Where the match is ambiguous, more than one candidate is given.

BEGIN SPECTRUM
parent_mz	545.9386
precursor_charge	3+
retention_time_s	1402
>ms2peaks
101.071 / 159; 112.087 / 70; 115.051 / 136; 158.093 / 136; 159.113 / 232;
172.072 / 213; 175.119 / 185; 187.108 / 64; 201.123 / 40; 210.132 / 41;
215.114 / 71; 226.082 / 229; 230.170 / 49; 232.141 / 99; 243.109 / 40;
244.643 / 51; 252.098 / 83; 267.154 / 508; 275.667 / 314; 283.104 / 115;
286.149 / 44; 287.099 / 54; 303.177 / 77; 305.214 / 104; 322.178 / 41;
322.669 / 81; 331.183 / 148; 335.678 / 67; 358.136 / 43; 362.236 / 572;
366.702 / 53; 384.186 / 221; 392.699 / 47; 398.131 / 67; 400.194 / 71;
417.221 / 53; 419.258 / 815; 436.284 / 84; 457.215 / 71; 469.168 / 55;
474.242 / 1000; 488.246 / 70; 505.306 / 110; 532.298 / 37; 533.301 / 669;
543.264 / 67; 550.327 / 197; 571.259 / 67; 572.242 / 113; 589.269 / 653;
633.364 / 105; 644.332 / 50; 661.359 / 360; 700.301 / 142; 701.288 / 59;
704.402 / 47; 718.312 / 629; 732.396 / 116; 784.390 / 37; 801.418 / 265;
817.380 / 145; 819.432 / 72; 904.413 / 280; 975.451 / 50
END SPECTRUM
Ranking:
- [TMTpro]-GPAMAWEGEPMR (prob. 95%)
Mods: a TMTpro tag on the N-terminus
Theoretical neutral mass: 1634.7870 Da
Precursor mass error: +4.3 ppm
Explained intensity: 34%
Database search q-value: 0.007
Protein match: Epithelial discoidin domain-containing receptor 1 (DDR1, Q08345)
Location: 308-319
Measured neutral mass: 1634.794 Da
Residues the ladder does not order: P2-M4, G8-M11
Fragment ions:
y(5) 589.27
y(6) 718.31
b(1) 362.24
b(4) 661.36
y(7) 904.41
y(1) 175.12
y(6)-18 700.30
y(1)-17 158.09
b(5) 732.40
y(5)-17 572.24
a(4) 633.36
whole tag 305.21
R-17 immonium 112.09
y(5)-18 571.26
y(6)-17 701.29
y(8) 975.45
a(5) 704.40

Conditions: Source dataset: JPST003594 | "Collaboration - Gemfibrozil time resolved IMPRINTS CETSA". The material is from Homo sapiens. Experimental condition: strain: PC3; fraction: 17. Proteins were cut into peptides with trypsin. The mass spectrometer used was Q Exactive, with HCD as the fragmentation method.